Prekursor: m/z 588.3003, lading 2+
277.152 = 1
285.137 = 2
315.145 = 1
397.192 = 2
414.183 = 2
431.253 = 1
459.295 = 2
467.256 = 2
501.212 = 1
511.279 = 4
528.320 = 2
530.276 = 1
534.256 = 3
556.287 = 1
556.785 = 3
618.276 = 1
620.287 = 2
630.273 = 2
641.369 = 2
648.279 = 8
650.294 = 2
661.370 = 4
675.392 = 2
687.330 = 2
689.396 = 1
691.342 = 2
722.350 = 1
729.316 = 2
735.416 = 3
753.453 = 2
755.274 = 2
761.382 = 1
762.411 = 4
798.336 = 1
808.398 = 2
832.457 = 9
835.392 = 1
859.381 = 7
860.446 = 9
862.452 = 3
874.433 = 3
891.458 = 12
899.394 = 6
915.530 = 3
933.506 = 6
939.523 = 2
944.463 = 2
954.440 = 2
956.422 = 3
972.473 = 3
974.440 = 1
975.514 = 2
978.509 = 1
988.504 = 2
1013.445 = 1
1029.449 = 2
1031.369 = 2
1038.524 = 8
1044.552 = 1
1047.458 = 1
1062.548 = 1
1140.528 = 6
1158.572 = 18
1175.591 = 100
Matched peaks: 1175.591 [prec], 891.458 [y8], 1038.524 [y9], 648.279 [b5], 859.381 [b7], 511.279 [y5-17], 762.411 [y7], 972.473 [b8], 874.433 [y8-17], 675.392 [y6], 630.273 [b5-18], 528.320 [y5], 285.137 [b2], 944.463 [a8], 414.183 [b3], 954.440 [b8-18], 620.287 [a5], 501.212 [b4], 431.253 [y4]
Rank 1: HFESFPNLGK, 99%
Chemical formula: C55H78N14O15
Calculated monoisotopic mass: 1174.5771 Da
Precursor mass error: +7.6 ppm
Matched intensity: 57%
Cleavages seen: 8 of 9
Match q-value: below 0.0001
Protein: Proteasome subunit alpha type (AM587_10016055, W2NNZ5)
Species: Phytophthora nicotianae
Neutral mass: 1174.586 Da
Stretches of unproven order: G9-K10

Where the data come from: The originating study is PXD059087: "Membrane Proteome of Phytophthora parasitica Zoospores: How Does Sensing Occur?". Source species: Phytophthora nicotianae. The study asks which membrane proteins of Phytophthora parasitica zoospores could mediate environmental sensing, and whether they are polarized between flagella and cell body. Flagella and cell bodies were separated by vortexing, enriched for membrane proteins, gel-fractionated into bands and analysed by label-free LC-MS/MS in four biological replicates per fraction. Proteins were proteolysed with trypsin. Acquired on timsTOF Pro.